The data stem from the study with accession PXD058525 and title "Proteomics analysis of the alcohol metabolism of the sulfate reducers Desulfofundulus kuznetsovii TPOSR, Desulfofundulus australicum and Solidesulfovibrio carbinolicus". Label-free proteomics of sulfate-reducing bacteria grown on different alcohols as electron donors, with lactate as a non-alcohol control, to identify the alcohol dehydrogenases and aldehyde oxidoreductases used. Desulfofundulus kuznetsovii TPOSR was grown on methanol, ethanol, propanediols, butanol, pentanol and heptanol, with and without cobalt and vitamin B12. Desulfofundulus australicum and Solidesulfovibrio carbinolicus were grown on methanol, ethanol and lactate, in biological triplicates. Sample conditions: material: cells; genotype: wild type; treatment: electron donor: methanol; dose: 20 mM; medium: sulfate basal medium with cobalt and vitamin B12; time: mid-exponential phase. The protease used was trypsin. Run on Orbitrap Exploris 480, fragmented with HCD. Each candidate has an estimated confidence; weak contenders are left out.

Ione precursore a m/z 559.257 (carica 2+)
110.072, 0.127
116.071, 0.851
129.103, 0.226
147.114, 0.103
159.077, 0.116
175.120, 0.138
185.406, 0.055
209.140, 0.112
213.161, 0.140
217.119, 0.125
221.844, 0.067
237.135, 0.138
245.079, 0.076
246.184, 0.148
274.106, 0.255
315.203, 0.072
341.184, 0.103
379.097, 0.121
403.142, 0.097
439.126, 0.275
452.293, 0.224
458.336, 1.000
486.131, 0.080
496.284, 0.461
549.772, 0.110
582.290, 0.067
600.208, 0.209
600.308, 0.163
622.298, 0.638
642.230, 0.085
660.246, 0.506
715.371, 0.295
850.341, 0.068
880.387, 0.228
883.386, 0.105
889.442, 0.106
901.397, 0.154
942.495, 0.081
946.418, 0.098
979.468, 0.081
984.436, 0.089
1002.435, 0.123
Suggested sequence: TGDEPDKGTTP
Est. probability: 99%
Mods: none; Chemical formula: C45H72N12O21; Intensity explained: 30%; Bonds covered: 5 of 10; Precursor neutral mass: 1116.499 Da; Residues the ladder does not order: T1-G2, P5-T9
Explained peaks: 116.07 = y1 | 159.08 = b2 | 217.12 = y2 | 274.11 = b3 | 341.18 = internal PDK | 403.14 = b4 | 600.31 = y6-H2O | 715.37 = y7 | 883.39 = b9-H2O | 901.40 = b9 | 984.44 = b10-H2O | 1002.44 = b10